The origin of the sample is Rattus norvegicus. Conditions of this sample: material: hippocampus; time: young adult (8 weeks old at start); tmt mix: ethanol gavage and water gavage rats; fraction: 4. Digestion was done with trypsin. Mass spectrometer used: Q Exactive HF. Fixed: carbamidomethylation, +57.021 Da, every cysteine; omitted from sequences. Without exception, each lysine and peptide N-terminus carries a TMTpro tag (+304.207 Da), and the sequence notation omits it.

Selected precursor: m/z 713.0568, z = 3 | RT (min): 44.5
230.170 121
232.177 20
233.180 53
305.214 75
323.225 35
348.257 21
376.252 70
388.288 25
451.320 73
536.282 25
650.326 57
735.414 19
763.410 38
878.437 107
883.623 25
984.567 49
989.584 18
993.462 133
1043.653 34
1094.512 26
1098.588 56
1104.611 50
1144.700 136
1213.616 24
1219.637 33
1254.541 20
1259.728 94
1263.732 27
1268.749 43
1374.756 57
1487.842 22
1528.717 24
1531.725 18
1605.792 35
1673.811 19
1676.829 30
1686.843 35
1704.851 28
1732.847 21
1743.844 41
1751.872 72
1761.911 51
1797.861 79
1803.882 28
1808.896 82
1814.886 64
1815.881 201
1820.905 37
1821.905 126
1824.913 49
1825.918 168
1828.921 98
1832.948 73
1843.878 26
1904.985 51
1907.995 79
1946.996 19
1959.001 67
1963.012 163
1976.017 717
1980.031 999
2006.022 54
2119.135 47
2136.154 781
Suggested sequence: ACNLDDTCKK [99%]
Matched intensity: 19%; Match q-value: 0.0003; Protein: GDNF family receptor alpha-1 (Gfra1, Q62997); Protein's organism: Rattus norvegicus; Measured neutral mass: 2136.149 Da
Ions assigned:
230.170 121 ?
232.177 20 ?
233.180 53 ?
305.214 75 intact tag
323.225 35 ?
348.257 21 a1
376.252 70 b1
388.288 25 ?
451.320 73 y1
536.282 25 b2
650.326 57 b3
735.414 19 y7-H2O++
763.410 38 b4
878.437 107 b5
883.623 25 y2
984.567 49 ?
989.584 18 ?
993.462 133 b6
1043.653 34 y3
1094.512 26 b7
1098.588 56 ?
1104.611 50 ?
1144.700 136 y4
1213.616 24 ?
1219.637 33 ?
1254.541 20 b8
1259.728 94 y5
1263.732 27 ?
1268.749 43 ?
1374.756 57 y6
1487.842 22 y7
1528.717 24 ?
1531.725 18 ?
1605.792 35 ?
1673.811 19 ?
1676.829 30 ?
1686.843 35 b9
1704.851 28 ?
1732.847 21 ?
1743.844 41 ?
1751.872 72 ?
1761.911 51 y9
1797.861 79 ?
1803.882 28 ?
1808.896 82 ?
1814.886 64 ?
1815.881 201 ?
1820.905 37 ?
1821.905 126 ?
1824.913 49 ?
1825.918 168 ?
1828.921 98 ?
1832.948 73 ?
1843.878 26 ?
1904.985 51 ?
1907.995 79 ?
1946.996 19 ?
1959.001 67 ?
1963.012 163 ?
1976.017 717 ?
1980.031 999 ?
2006.022 54 ?
2119.135 47 ?
2136.154 781 ?